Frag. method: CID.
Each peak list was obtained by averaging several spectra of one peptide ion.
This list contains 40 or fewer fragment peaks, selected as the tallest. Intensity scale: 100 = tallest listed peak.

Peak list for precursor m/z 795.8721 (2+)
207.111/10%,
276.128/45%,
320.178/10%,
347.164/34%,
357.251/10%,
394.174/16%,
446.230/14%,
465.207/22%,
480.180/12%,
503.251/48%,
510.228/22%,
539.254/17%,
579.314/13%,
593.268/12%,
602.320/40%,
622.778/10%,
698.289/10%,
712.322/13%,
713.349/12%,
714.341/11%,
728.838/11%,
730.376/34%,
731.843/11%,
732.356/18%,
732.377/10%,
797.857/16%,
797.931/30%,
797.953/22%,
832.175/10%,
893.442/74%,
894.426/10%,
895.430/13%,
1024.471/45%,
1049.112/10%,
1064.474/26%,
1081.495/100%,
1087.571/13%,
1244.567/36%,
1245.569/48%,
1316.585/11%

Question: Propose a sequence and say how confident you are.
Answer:
1. GAFAYGMYQVGQGNK [99%]

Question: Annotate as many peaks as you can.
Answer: 276.128 -> b3, 347.164 -> b4, 446.230 -> y4, 480.180 -> int(GMYQ), 503.251 -> y5, 510.228 -> b5, 602.320 -> y6, 622.778 -> y11^2, 698.289 -> b7, 713.349 -> y7-NH3, 714.341 -> y7-NH3+i, 730.376 -> y7, 731.843 -> y13^2, 732.356 -> y13^2+i, 893.442 -> y8, 1024.471 -> y9, 1064.474 -> y10-NH3, 1081.495 -> y10, 1244.567 -> y11, 1245.569 -> y11+i

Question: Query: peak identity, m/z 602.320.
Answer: The peak at m/z 602.320 is the ion y6, which here means the last 6 residues (VGQGNK), charge 1+.

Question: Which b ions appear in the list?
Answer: b3, b4, b5 and b7.